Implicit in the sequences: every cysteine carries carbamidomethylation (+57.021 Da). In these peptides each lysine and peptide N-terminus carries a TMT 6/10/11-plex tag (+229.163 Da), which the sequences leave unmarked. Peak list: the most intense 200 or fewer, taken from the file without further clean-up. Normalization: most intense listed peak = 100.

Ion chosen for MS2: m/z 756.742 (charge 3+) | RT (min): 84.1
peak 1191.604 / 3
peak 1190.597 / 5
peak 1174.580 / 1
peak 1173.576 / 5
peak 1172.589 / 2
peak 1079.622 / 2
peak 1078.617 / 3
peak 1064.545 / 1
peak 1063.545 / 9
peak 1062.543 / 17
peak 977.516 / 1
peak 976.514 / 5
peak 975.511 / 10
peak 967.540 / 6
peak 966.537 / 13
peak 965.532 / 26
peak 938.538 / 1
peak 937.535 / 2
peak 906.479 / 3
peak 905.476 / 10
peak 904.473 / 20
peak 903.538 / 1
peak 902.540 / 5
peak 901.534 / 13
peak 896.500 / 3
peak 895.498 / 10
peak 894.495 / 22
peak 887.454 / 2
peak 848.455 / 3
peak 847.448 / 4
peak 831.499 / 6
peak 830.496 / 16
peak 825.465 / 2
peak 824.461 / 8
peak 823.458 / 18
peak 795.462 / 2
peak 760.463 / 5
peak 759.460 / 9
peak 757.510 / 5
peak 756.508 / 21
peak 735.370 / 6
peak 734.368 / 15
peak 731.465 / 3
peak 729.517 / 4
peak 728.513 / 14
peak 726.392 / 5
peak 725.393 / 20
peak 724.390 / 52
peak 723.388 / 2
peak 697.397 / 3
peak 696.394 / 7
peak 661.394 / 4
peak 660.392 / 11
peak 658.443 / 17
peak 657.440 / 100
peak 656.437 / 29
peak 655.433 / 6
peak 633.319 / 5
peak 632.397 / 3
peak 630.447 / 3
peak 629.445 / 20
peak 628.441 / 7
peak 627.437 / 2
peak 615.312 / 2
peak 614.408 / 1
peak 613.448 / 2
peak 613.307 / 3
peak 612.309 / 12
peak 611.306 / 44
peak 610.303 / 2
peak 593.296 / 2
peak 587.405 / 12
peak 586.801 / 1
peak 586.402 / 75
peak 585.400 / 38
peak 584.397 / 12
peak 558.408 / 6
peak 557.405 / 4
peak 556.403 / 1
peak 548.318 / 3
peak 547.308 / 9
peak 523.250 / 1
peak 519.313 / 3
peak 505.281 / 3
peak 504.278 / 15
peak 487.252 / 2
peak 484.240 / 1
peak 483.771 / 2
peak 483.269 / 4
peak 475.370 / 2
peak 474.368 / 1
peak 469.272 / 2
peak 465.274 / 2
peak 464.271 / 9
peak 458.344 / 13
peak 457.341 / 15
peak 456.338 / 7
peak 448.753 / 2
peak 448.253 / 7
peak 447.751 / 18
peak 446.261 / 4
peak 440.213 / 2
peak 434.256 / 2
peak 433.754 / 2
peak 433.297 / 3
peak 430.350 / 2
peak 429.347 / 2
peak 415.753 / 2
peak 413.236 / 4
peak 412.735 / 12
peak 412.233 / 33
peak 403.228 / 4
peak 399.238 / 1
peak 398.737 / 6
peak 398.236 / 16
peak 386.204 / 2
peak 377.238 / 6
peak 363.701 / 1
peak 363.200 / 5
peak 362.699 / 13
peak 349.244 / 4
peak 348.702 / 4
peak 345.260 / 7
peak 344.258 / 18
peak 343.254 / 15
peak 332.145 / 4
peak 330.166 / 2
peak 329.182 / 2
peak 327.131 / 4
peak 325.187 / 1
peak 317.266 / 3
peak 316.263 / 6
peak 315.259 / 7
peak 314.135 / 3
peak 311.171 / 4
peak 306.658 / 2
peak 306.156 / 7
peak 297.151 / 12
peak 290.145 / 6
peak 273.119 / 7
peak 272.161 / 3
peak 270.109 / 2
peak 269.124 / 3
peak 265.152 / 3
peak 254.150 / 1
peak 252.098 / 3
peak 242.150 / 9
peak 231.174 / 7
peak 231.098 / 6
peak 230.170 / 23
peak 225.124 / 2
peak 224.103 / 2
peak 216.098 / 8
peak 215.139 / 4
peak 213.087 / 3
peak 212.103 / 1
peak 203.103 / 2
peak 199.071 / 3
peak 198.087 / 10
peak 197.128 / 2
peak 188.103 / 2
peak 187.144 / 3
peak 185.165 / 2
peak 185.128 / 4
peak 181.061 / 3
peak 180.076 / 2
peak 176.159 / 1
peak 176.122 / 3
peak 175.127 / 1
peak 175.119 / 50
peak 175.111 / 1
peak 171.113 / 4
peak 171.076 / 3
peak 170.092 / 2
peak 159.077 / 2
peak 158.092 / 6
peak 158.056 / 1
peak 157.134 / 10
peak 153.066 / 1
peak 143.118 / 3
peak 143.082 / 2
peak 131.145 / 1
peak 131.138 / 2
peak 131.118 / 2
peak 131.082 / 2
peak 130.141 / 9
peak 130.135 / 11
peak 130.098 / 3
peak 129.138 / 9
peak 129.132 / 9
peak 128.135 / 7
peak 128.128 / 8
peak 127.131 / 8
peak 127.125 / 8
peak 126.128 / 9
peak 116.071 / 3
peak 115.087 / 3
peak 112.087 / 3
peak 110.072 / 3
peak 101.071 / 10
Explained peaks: y1+ +R = 175.119, y2+ +N(deam) = 290.145, y3+ +L = 403.228, y4+ +T = 504.278, y5+ +E = 633.319, y6+ +T = 734.368, y7+ +L = 847.448, y8+ +G = 904.473, y9+ +A = 975.511, y10+ +S = 1062.543, y11+ +Q = 1190.597, y14++ +AAI = 723.388, b1+ +F = 377.238, b2+ +S = 464.271, b3+ +M(ox) = 611.306, b4+ +L = 724.390, b5+ +V = 823.458, b6+ +A = 894.495, b7+ +A = 965.532, b8+ +I = 1078.617, y1-NH3+ = 158.092, y2-NH3+ = 273.119, y3-NH3+ = 386.204, y4-NH3+ = 487.252, y5-H2O+ = 615.312, y8-NH3+ = 887.454, y11-H2O+ = 1172.589, y11-NH3+ = 1173.576, y11-H2O++ = 586.801, b2-H2O+ = 446.261, b3-CH4SO+ = 547.308, b3-H2O+ = 593.296, b4-CH4SO+ = 660.392, b5-CH4SO+ = 759.460, b6-CH4SO+ = 830.496, b7-CH4SO+ = 901.534, a1+ = 349.244, a4+ = 696.394, a5+ = 795.462, a7+ = 937.535, int. SAG-H2O = 198.087, int. SAG = 216.098, int. VAA = 242.150, int. GLT-H2O = 254.150, int. GLT = 272.161, int. IQS-H2O = 311.171, int. TET-H2O = 314.135, int. IQS = 329.182, int. TLN(deam) = 330.166, int. TET = 332.145, Q immonium = 101.071, R-NH3 immonium = 112.087, intact tag = 230.170, reporter ion = 126.128, reporter ion = 127.125, reporter ion = 127.131, reporter ion = 128.128, reporter ion = 128.135, reporter ion = 129.132, reporter ion = 129.138, reporter ion = 130.135, reporter ion = 130.141, reporter ion = 131.138, reporter ion = 131.145, y1+ isotope = 176.122, intact tag isotope = 231.174, b2+ isotope = 465.274, y4+ isotope = 505.281, b3+ isotope = 612.309, b3+ 2nd isotope = 613.307, b4-CH4SO+ isotope = 661.394, a4+ isotope = 697.397, b4+ isotope = 725.393, b4+ 2nd isotope = 726.392, y6+ isotope = 735.370, b5-CH4SO+ isotope = 760.463, b5+ isotope = 824.461, b5+ 2nd isotope = 825.465, b6-CH4SO+ isotope = 831.499, y7+ isotope = 848.455, b6+ isotope = 895.498, b6+ 2nd isotope = 896.500, b7-CH4SO+ isotope = 902.540, b7-CH4SO+ 2nd isotope = 903.538, y8+ isotope = 905.476, y8+ 2nd isotope = 906.479, a7+ isotope = 938.538, b7+ isotope = 966.537, b7+ 2nd isotope = 967.540, y9+ isotope = 976.514, y9+ 2nd isotope = 977.516, y10+ isotope = 1063.545, y10+ 2nd isotope = 1064.545, b8+ isotope = 1079.622, y11-NH3+ isotope = 1174.580, y11+ isotope = 1191.604
Potential peptides:
1. FSM(ox)LVAAIQSAGLTETLN(deam)R [99%]
PTMs: oxidation on M3 and deamidation on N18
Calculated mass: 2267.2034 Da
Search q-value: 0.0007
Protein's organism: Homo sapiens
Observed mass: 2267.204 Da
Residues whose order the peaks leave open: none

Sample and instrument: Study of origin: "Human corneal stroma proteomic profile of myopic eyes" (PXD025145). Source species: Homo sapiens. The sample: run type: fraction series; material: corneal stroma tissue (surgical lenticule); clinical group: myopia; tmt channels: low myopia (3 pools) and high myopia (3 pools); fraction: fraction 14. Digestion of the proteins employed trypsin. Tandem mass spectra were obtained on Q Exactive by means of HCD fragmentation.